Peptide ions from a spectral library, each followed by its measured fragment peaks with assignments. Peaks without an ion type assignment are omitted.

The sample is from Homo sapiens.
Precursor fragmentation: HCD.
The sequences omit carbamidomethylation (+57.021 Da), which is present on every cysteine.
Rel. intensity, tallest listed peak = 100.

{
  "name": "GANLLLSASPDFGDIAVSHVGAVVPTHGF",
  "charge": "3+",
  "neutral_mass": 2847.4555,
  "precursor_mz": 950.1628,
  "peaks": [[101.071, 37, "a2"], [110.072, 31, "imm(H)"], [120.081, 37, "imm(F)"], [227.174, 14, "internal-LL"], [228.134, 18, "internal-NL"], [243.109, 76, "b3"], [328.197, 34, "a4"], [341.218, 14, "internal-NLL"], [356.193, 73, "b4"], [360.162, 30, "y3"], [441.284, 28, "a5"], [452.251, 36, "b5-17"], [469.278, 62, "b5"], [558.266, 100, "y5"], [565.339, 21, "b6-17"], [582.363, 22, "b6"], [657.334, 27, "y6"], [884.459, 31, "y9"], [905.469, 15, "y18^2+"], [1011.509, 72, "b21^2+"], [1055.027, 54, "y21^2+"], [1090.548, 25, "y22^2+"], [1134.065, 59, "y23^2+"], [1190.601, 43, "y24^2+"], [1207.625, 30, "y12"], [1377.720, 32, "y14"], [1524.791, 15, "b16-18"]]
}
ID confidence: 0.99

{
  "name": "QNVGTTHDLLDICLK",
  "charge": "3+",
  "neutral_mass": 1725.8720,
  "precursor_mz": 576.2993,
  "peaks": [[101.071, 17, "a1"], [110.072, 58, "imm(H)"], [129.102, 100, "y1-18"], [130.085, 51, "y1-17"], [133.043, 33, "imm(C(cam))"], [147.113, 88, "y1"], [159.076, 17, "internal-GT"], [201.122, 49, "internal-DL-28"], [226.082, 17, "b2-17"], [229.117, 37, "internal-DL"], [260.195, 33, "y2"], [325.148, 11, "b3-17"], [418.186, 86, "b8-18^2+"], [420.226, 38, "y3"], [533.309, 33, "y4"], [563.796, 44, "y9^2+"], [570.289, 82, "p-18^3+"], [588.782, 30, "b11-18^2+"], [605.305, 12, "y10-18^2+"], [614.322, 19, "y10^2+"], [648.331, 44, "y5"], [684.344, 29, "y12-18^2+"], [693.354, 79, "y12^2+"], [742.882, 30, "y13^2+"], [761.414, 41, "y6"], [874.488, 12, "y7"], [989.526, 32, "y8"]]
}
ID confidence: 0.99

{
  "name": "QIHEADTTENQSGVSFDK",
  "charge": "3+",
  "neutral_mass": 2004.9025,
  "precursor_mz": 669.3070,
  "peaks": [[101.071, 15, "a1"], [102.055, 31, "imm(E)"], [110.071, 11, "imm(H)"], [120.081, 8, "imm(F)"], [129.101, 39, "y1-18"], [130.085, 16, "y1-17"], [147.112, 41, "y1"], [231.096, 8, "internal-TE"], [243.107, 9, "internal-NQ"], [244.128, 8, "y2-18"], [262.138, 35, "y2"], [362.180, 10, "b3-17"], [389.672, 8, "b7-17^2+"], [409.205, 12, "y3"], [496.237, 63, "y4"], [508.248, 7, "b4"], [570.243, 14, "b10^2+"], [652.330, 64, "y6"], [677.292, 14, "b6-17"], [694.320, 25, "b6"], [739.359, 100, "y7"], [795.355, 31, "b7"], [850.380, 26, "y8-17"], [867.407, 11, "y8"], [878.396, 13, "b8-18"], [981.459, 43, "y9"]]
}
ID confidence: 0.99

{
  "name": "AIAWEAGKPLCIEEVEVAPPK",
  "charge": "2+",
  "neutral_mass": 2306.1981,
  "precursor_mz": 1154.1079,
  "peaks": [[129.103, 14, "y1-18"], [141.102, 2, "internal-AP-28"], [147.113, 6, "y1"], [157.134, 5, "a2"], [159.091, 15, "imm(W)"], [169.097, 2, "internal-AP"], [185.128, 7, "b2"], [186.124, 6, "internal-GK"], [211.143, 2, "internal-PL"], [226.155, 3, "y2-18"], [244.166, 21, "y2"], [256.166, 9, "b3"], [257.161, 6, "internal-AGK"], [258.124, 7, "internal-AW"], [316.128, 3, "internal-WE"], [323.207, 7, "y3-18"], [341.219, 100, "y3"], [387.167, 9, "internal-AWE"], [412.255, 14, "y4"], [414.248, 3, "a4"], [442.239, 5, "b4"], [458.203, 9, "internal-AWEA"], [511.323, 2, "y5"], [543.293, 2, "a5"], [571.288, 10, "b5"], [640.367, 2, "y6"], [642.325, 7, "b6"], [699.344, 5, "b7"], [742.345, 6, "internal-PLCIEE"], [784.887, 5, "b14^2+"], [827.443, 5, "b8"], [868.970, 2, "y16^2+"], [924.484, 2, "b9"], [1026.527, 2, "y18^2+"], [1197.598, 2, "b11"], [1270.644, 2, "y11"], [1480.769, 30, "y13"], [1568.761, 2, "b14"], [1665.881, 4, "y15"], [1736.932, 2, "y16"], [1865.999, 2, "y17"], [1967.023, 10, "b18"]]
}
ID confidence: 0.99

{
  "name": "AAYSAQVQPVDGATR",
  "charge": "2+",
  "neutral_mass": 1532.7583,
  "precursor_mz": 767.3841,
  "peaks": [[101.071, 10, "imm(Q)"], [115.087, 7, "a2"], [136.076, 68, "imm(Y)"], [143.081, 8, "b2"], [175.119, 18, "y1"], [200.103, 6, "internal-AQ"], [233.092, 6, "internal-YS-18"], [251.103, 9, "internal-YS"], [276.166, 5, "y2"], [287.136, 9, "internal-SAQ"], [306.145, 8, "b3"], [375.166, 11, "b4-18"], [386.205, 3, "internal-SAQV"], [393.176, 7, "b4"], [404.225, 48, "y4"], [446.203, 5, "b5-18"], [450.197, 5, "internal-YSAQ"], [464.214, 6, "b5"], [519.251, 10, "y5"], [592.274, 6, "b6"], [674.314, 3, "b7-17"], [691.344, 7, "b7"], [715.373, 100, "y7"], [825.425, 11, "y8-18"], [826.407, 24, "y8-17"], [843.432, 43, "y8"], [942.500, 42, "y9"], [1053.534, 13, "y10-17"], [1070.561, 23, "y10"], [1141.590, 14, "y11"], [1228.624, 10, "y12"]]
}
ID confidence: 0.99

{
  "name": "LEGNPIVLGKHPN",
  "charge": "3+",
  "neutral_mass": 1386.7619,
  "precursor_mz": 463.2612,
  "peaks": [[213.087, 10, "y2-17"], [215.139, 73, "a2"], [230.114, 89, "y2"], [243.134, 41, "b2"], [269.125, 15, "internal-GNP"], [283.104, 18, "internal-EGN-18"], [299.207, 11, "internal-LGK"], [301.115, 21, "internal-EGN"], [310.213, 22, "internal-PIV"], [323.183, 16, "internal-GKH"], [349.162, 16, "y3-18"], [367.173, 47, "y3"], [382.209, 11, "internal-GNPI"], [398.166, 10, "internal-EGNP"], [398.274, 11, "internal-VLGK"], [414.198, 53, "b4"], [436.266, 15, "internal-LGKH"], [483.254, 14, "a5"], [487.793, 38, "y9^2+"], [494.225, 27, "b5-17"], [495.266, 10, "y4"], [511.252, 21, "b5"], [552.289, 47, "y5"], [607.309, 10, "b6-17"], [665.373, 85, "y6"], [764.442, 100, "y7"], [877.528, 18, "y8"], [974.578, 30, "y9"]]
}
ID confidence: 0.99